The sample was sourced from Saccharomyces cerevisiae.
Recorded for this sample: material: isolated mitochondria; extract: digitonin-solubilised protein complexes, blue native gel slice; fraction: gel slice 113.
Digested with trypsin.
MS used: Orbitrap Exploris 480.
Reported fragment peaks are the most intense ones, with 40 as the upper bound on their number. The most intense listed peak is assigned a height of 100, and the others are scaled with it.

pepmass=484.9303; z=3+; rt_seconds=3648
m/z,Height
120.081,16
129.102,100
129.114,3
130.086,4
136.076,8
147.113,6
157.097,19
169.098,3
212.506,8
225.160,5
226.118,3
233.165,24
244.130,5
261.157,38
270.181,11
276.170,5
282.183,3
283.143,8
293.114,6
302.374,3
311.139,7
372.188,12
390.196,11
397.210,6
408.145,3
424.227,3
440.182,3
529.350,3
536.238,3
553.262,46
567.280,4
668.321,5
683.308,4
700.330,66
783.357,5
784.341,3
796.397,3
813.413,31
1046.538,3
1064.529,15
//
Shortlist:
  IFKPALDTYQEK [0.99]
Elemental formula: C68H105N15O20
Precursor error: +2.1 ppm
Matched intensity: 46%
Bond coverage: 6 of 11
Protein's organism: Saccharomyces cerevisiae
Peak identities:
147.113  y1+
567.280  y4+
668.321  y5+
783.357  y6+
1064.529  y9+
261.157  b2+
129.102  y1-H2O+
130.086  y1-NH3+
233.165  a2+
282.183  internal-PAL
397.210  internal-PALD
120.081  immonium F
136.076  immonium Y